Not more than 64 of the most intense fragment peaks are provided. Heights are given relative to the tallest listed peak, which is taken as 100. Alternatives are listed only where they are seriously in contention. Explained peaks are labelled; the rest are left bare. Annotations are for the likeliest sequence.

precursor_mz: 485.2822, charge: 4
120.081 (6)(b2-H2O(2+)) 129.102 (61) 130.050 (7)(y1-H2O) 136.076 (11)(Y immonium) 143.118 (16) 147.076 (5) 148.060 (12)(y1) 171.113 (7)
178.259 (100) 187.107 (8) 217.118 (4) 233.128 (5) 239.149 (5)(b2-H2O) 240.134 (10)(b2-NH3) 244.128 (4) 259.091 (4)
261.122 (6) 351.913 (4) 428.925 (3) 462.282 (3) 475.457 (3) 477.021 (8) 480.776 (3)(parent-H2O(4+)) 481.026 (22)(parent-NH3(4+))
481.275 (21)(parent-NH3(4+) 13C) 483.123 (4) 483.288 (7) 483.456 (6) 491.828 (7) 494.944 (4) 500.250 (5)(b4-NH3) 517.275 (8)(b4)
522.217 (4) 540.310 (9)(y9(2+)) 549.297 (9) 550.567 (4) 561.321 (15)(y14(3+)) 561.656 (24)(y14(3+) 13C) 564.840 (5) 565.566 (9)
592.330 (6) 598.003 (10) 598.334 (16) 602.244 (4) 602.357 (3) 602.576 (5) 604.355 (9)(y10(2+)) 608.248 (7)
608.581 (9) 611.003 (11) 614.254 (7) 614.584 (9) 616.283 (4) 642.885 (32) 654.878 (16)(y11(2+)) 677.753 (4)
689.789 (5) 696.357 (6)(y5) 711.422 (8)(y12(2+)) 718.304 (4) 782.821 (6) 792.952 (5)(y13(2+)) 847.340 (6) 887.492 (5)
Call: KQPYITKAAKLKEKYE, 99%
Modifications: none
Calculated monoisotopic mass: 1937.0986 Da
Error: +0.6 ppm
Explained intensity: 31%
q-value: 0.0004
Organism: Homo sapiens
Precursor neutral mass: 1937.100 Da
Order taken from the database: K1-Q2, A8-L11, K12-Y15

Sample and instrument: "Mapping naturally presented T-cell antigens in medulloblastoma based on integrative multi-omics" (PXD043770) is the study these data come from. The sample analysed here came from Homo sapiens. Experimental condition: material: brain tumor tissue; clinical group: medulloblastoma; extract: HLA class II immunoprecipitation (Tü39 and L243). No protease was added before measurement. The fragmentation method was HCD, and the measurements were made on Orbitrap Fusion Lumos.